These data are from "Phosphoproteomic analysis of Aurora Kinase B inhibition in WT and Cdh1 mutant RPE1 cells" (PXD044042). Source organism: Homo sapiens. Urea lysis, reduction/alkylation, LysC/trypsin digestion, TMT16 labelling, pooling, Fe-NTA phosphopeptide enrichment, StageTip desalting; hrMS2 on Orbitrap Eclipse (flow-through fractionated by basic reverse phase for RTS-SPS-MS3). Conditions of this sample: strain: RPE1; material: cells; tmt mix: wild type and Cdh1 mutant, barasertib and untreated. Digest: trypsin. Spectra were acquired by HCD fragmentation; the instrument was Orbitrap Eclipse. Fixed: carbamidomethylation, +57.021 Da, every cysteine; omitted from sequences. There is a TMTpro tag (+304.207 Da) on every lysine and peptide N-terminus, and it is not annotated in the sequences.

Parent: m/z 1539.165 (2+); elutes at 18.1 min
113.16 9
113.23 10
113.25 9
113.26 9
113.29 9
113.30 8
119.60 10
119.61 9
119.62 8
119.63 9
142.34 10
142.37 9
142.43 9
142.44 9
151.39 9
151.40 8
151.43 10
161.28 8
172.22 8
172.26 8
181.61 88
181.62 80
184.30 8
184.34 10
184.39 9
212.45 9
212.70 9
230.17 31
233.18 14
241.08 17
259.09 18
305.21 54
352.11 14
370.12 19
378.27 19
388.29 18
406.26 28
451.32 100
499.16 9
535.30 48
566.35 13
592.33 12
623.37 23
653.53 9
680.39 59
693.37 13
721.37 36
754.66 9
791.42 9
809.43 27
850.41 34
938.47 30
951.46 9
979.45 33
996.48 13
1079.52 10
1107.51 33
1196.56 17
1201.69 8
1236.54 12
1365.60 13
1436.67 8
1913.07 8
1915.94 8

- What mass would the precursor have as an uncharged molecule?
  That works out to 3076.315 Da: (m/z − 1.00728) × 2.

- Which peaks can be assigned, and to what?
  y1 451.32, y4 680.39, cleaved tag 305.21, b2 535.30, b4 721.37, b5 850.41, b6 979.45, b7 1107.51, y6 938.47, b1 406.26, y5 809.43, y3 623.37, a1 378.27, int(EE) 259.09, y8 1196.56, int(EE-H2O) 241.08, b9 1365.60, a4 693.37, y2 566.35, b3 592.33, b8 1236.54, a7 1079.52, y5-H2O 791.42, a6 951.46

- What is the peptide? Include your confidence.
  TEGEEEQEEEEEEEEEEGGDK
Posterior probability: 99%

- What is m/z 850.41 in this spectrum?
  The peak at m/z 850.41 belongs to b5, i.e. the first 5 residues (TEGEE), charge 1+.

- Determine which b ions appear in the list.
  b1, b2, b3, b4, b5, b6, b7, b8 and b9.

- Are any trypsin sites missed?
  The peptide contains none.